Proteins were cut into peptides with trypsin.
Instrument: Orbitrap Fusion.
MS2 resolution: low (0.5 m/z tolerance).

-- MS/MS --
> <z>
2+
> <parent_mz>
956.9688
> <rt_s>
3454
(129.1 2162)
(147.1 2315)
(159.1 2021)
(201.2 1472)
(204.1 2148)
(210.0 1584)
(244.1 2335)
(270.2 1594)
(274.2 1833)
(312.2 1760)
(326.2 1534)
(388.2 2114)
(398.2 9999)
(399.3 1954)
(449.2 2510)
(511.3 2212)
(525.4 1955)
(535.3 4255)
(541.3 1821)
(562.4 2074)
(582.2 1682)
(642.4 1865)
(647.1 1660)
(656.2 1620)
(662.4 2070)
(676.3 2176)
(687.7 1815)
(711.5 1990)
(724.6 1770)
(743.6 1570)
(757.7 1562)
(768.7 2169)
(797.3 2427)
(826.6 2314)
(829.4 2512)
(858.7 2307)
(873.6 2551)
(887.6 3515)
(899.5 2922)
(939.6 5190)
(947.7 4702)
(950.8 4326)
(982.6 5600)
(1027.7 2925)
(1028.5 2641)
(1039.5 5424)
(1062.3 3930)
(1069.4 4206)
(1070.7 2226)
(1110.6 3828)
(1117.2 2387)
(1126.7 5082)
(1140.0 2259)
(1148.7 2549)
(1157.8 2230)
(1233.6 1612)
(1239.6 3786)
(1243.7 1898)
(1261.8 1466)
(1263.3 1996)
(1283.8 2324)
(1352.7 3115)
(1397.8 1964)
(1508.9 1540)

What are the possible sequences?
NSWQDGVVGTTC[+57.0215]PIPPGK - high, 98%

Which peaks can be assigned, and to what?
m/z 129.1: y(1)-H2O
m/z 147.1: y(1)
m/z 159.1: imm(W)
m/z 204.1: y(2)
m/z 388.2: b(3)
m/z 398.2: y(4)
m/z 399.3: y(4) 13C
m/z 511.3: y(5)
m/z 768.7: y(7)
m/z 947.7: prec-H2O++
m/z 1027.7: y(10)
m/z 1126.7: y(11)
m/z 1397.8: y(14)
m/z 1508.9: y(15)-NH3

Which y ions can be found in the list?
y1, y2, y4, y5, y7, y10, y11 and y14.

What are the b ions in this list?
b3.

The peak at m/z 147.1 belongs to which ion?
Peak at m/z 147.1, assigned y(1): the last residue (K), charge 1+.

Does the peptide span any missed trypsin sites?
No missed cleavages.